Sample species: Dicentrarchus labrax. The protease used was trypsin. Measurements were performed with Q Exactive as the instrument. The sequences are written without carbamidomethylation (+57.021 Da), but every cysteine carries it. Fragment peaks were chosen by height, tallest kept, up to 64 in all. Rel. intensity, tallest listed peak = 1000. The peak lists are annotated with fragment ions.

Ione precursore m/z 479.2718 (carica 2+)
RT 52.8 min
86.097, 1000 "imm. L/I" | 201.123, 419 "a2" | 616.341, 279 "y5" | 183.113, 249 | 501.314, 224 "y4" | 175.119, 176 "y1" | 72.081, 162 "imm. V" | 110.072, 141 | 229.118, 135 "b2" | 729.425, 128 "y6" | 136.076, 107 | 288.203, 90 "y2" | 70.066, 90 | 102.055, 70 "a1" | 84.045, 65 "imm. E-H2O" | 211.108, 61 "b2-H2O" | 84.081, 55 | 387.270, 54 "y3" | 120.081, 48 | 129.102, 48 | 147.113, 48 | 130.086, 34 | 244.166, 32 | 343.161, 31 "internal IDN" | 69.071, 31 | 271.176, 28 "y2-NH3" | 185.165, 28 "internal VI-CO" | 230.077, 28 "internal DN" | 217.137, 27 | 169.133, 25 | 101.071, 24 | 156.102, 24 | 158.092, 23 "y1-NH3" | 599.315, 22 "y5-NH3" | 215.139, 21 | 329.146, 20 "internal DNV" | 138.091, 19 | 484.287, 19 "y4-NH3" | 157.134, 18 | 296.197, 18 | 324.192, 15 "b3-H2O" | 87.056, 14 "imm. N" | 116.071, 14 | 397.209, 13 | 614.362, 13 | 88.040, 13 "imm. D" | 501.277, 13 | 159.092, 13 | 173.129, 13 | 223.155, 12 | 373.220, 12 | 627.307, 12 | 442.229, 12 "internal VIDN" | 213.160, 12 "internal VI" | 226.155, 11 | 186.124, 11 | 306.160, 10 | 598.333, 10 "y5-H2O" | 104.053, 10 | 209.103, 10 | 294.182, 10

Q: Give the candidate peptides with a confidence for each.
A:
- EVIDNVIR, probability 0.99

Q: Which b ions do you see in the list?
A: b2.

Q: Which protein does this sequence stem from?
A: iodotyrosine deiodinase (iyd, A0A8C4E0C5), residues 124 to 131.